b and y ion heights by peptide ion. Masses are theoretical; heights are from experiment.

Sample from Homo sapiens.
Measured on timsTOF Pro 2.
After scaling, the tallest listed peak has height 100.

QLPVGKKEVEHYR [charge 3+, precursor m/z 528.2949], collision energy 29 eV
338.182 : 10 (y2);
352.180 : 49 (y5++);
440.766 : 50 (b8++);
475.241 : 100 (y3);
480.749 : 24 (y7++);
544.796 : 55 (y8++);
573.307 : 54 (y9++);
604.284 : 19 (y4);
622.841 : 50 (y10++);
623.351 : 48 (b11++);
671.367 : 63 (y11++);
703.352 : 46 (y5);
704.883 : 47 (b12++);
832.395 : 10 (y6);
960.490 : 50 (y7);
1088.585 : 9 (y8);
1145.606 : 37 (y9)

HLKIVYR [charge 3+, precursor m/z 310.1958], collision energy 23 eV
251.150 : 39 (b2);
338.182 : 100 (y2);
379.245 : 18 (b3);
437.251 : 63 (y3);
550.335 : 41 (y4)

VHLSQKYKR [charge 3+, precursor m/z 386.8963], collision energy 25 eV
237.135 : 24 (b2);
303.214 : 33 (y2);
350.219 : 40 (b3);
405.235 : 38 (y6++);
461.777 : 61 (y7++);
466.277 : 40 (y3);
530.307 : 48 (y8++);
594.372 : 100 (y4);
722.431 : 46 (y5);
809.463 : 50 (y6);
922.547 : 32 (y7)

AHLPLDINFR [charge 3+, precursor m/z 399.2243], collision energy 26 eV
209.103 : 100 (b2);
322.187 : 59 (y2);
436.230 : 77 (y3);
532.324 : 77 (b5);
549.314 : 39 (y4);
647.351 : 60 (b6);
664.341 : 70 (y5)

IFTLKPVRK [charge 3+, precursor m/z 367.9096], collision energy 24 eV
370.761 : 30 (y6++);
402.282 : 20 (y3);
421.285 : 31 (y7++);
499.335 : 100 (y4);
627.430 : 29 (y5);
740.514 : 22 (y6)

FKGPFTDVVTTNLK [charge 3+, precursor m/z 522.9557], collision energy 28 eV
260.197 : 30 (y2);
276.171 : 9 (b2);
289.160 : 23 (b5++);
333.192 : 9 (b3);
374.240 : 19 (y3);
397.198 : 32 (b7++);
430.245 : 5 (b4);
475.287 : 26 (y4);
576.335 : 82 (y5);
577.313 : 10 (b5);
675.404 : 100 (y6);
678.361 : 18 (b6);
774.472 : 10 (y7);
793.388 : 43 (b7);
889.499 : 15 (y8);
892.456 : 37 (b8)

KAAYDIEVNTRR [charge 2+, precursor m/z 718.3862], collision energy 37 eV
331.220 : 63 (y2);
434.240 : 100 (b4);
546.311 : 29 (y4);
549.267 : 89 (b5);
645.379 : 91 (y5);
662.351 : 34 (b6);
774.422 : 80 (y6);
791.393 : 37 (b7);
887.506 : 60 (y7);
1261.654 : 29 (b11)

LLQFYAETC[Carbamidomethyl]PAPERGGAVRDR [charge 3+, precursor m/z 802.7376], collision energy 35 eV
227.175 : 81 (b2);
290.146 : 100 (y2);
355.234 : 36 (b3);
443.752 : 17 (y8++);
502.302 : 33 (b4);
508.273 : 81 (y9++);
556.800 : 94 (y10++);
640.845 : 41 (y12++);
665.366 : 78 (b5);
720.860 : 62 (y13++);
736.403 : 16 (b6);
771.384 : 38 (y14++);
835.905 : 62 (y15++);
865.445 : 17 (b7);
871.424 : 78 (y16++);
886.497 : 58 (y8);
952.955 : 59 (y17++);
966.493 : 34 (b8);
1026.489 : 38 (y18++);
1090.519 : 25 (y19++);
1116.547 : 39 (b20++);
1520.709 : 17 (b13)